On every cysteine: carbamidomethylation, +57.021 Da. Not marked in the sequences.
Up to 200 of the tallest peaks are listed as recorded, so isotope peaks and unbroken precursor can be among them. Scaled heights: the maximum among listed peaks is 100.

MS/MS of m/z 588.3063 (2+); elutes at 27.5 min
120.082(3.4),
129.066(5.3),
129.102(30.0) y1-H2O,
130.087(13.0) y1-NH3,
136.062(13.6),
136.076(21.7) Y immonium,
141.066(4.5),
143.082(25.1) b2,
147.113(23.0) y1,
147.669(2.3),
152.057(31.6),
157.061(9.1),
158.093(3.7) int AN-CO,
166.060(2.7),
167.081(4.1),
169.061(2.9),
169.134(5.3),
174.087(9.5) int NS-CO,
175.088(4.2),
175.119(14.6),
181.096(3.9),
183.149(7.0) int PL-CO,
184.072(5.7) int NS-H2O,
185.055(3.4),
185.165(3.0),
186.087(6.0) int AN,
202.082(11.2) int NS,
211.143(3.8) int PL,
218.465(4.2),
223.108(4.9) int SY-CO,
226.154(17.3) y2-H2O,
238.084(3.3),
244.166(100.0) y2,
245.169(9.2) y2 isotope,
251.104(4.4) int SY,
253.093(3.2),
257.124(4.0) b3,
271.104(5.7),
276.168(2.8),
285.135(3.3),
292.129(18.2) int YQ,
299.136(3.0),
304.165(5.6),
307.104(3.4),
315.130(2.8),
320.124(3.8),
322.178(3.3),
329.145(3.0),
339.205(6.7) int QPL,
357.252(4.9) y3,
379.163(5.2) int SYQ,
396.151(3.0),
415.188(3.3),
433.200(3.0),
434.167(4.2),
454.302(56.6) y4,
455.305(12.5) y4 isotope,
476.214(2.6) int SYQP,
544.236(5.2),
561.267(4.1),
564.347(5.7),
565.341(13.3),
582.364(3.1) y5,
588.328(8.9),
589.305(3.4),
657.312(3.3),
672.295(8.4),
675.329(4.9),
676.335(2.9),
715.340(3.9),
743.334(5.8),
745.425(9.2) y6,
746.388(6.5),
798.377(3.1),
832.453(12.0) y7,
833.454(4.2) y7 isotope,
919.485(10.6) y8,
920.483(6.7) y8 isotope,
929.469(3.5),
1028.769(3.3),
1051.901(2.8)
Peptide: AANSSYQPLPK (99%)
Modified residues: none
Elemental formula: C52H82N14O17
Explained intensity: 63%
Backbone bonds with an ion: 9 of 10
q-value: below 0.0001
Protein: Class B acid phosphatase (aphA, B4ET41)
Residues: 213-223
Taxon: Proteus mirabilis
Precursor neutral mass: 1174.598 Da
Stretches of unproven order: none

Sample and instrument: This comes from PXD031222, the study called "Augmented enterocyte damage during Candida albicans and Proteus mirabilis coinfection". Species listed for the study: Candida albicans and Proteus mirabilis HI4320. Sample details: strain: HI4320; medium: KBM cell culture medium; treatment: none (unconditioned medium); time: 5 h. The sample was digested using trypsin. Instrument for these spectra: Q Exactive HF.